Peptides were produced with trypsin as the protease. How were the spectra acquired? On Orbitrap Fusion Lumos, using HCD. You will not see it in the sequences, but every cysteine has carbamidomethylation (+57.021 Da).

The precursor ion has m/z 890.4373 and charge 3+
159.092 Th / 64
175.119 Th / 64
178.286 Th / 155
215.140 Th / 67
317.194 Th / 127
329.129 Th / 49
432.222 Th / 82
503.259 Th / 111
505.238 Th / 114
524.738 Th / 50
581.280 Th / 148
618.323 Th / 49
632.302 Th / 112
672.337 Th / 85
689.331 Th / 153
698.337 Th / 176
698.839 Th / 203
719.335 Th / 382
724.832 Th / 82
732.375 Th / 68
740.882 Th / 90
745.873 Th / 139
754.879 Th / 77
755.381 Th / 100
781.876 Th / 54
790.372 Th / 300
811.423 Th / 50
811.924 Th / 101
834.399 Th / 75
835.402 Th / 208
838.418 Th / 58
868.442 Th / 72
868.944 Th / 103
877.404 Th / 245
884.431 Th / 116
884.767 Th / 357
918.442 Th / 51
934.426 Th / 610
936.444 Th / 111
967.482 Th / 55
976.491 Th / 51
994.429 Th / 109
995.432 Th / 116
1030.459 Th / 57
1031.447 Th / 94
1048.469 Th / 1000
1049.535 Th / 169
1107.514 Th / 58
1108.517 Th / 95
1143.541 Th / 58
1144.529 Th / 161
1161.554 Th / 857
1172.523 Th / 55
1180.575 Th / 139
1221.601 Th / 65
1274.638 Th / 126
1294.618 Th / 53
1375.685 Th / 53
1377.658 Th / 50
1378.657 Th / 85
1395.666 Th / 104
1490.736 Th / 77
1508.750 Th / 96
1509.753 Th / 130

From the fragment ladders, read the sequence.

Precursor m/z = 890.4373, charge = 3+, neutral mass = 2668.290 Da.

Series: y; read from: C-terminus; start: water plus a proton (19.018):
y1 175.119: +156.101 = R
y3 317.194: +142.075 = perhaps A + A
y4 432.222: +115.028 = D
y5 503.259: +71.037 = A
y6 632.302: +129.043 = E
y7 719.335: +87.033 = S
y8 790.372: +71.037 = A
y9 877.404: +87.032 = S
y10 934.426: +57.022 = G
y11 1048.469: +114.043 = N
y12 1161.554: +113.085 = L/I
y13 1274.638: +113.084 = L/I
y14 1375.685: +101.047 = T
From the last y ion to the whole peptide (MH+): 1293.61 = an open gap

b-ion ladder, read starting at the N-terminus, from a single proton (1.007):
b? 672.337: +671.330 = an open gap
b? 835.402: +163.065 = Y
b? 936.444: +101.042 = T
b? 1049.535: +113.091 = L/I
b? 1180.575: +131.040 = M
b? 1294.618: +114.043 = N
b? 1395.666: +101.048 = T
b? 1508.750: +113.084 = L/I

What the steps support is {671.330}YTLMNTLLNGSASEAD{142.075}R; they leave the rest open. Each L may be isoleucine.

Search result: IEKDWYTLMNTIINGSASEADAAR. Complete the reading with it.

IEKDW accounts for the 671.330 gap (calc. 671.328).
AA accounts for the 142.075 gap (calc. 142.074).
The peptide's calculated mass is 2668.280 Da.

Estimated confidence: 0.99
Annotated peaks:
- y11, 1048.469
- y12, 1161.554
- y10, 934.426
- y7, 719.335
- precursor-NH3(3+), 884.767
- y8, 790.372
- y9, 877.404
- b6, 835.402
- b11(2+) 13C, 698.839
- b11(2+), 698.337
- b8, 1049.535
- y12-NH3, 1144.529
- b11-H2O(2+), 689.331
- y12(2+), 581.280
- b12-H2O(2+), 745.873
- b9, 1180.575
- b12 13C, 1509.753
- y3, 317.194
- y13, 1274.638
- precursor-H2O(3+), 884.431
- y6, 632.302
- b7, 936.444
- y5, 503.259
- b11, 1395.666
- b14(2+) 13C, 868.944
- b12(2+) 13C, 755.381
- b12, 1508.750
- y11-NH3, 1031.447
- b5, 672.337
- y4, 432.222
- b12(2+), 754.879
- b12-H2O, 1490.736
- b14(2+), 868.442
- a2, 215.140
- y1, 175.119
- imm. W, 159.092
- y12-H2O, 1143.541
- y11-H2O, 1030.459
- b17-NH3(2+), 967.482
- y14, 1375.685
- b10, 1294.618
- b7-H2O, 918.442
- y11(2+), 524.738
- b11-H2O, 1377.658
- b13(2+), 811.423
Probably co-isolated: AAAWFAEEDTGAQVLLCSEIGSEGR [z=3] - y5 505.238, y6 618.323, y8 834.399, y9 994.429, y10 1107.514